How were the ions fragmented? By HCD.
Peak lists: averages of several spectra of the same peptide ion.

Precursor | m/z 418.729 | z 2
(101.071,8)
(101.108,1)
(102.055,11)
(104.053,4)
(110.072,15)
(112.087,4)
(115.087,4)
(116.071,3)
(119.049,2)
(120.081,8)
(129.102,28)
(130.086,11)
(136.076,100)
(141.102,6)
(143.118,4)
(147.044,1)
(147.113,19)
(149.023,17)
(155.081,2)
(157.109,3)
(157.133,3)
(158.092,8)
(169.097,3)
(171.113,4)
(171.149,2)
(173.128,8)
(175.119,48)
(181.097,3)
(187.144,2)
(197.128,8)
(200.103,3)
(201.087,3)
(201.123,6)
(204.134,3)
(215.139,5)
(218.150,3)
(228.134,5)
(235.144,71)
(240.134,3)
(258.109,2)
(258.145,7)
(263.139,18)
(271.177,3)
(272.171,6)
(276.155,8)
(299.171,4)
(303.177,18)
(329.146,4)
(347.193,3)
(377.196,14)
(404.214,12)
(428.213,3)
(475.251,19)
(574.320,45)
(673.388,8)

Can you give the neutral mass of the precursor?
The calculation (m/z − 1.00728) × 2 returns 835.443 Da.

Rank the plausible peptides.
YVVAGAEK (0.99)

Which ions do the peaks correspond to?
147.113 (y1); 276.155 (y2); 347.193 (y3); 404.214 (y4); 475.251 (y5); 574.320 (y6); 673.388 (y7); 263.139 (b2); 129.102 (y1-H2O); 130.086 (y1-NH3); 258.145 (y2-H2O); 235.144 (a2); 143.118 (VA-CO internal); 171.113 (VA internal); 200.103 (AGA internal); 201.087 (AE internal); 228.134 (VAG internal); 258.109 (GAE internal); 299.171 (VAGA internal); 329.146 (AGAE internal); 101.108 (imm. K); 102.055 (imm. E); 136.076 (imm. Y)

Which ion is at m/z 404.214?
The ion y4 accounts for m/z 404.214: the last 4 residues (GAEK), charge 1+.

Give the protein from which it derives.
Bifunctional protein Aas (aas, P31119), residues 483 to 490.

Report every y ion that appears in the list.
y1, y2, y3, y4, y5, y6 and y7.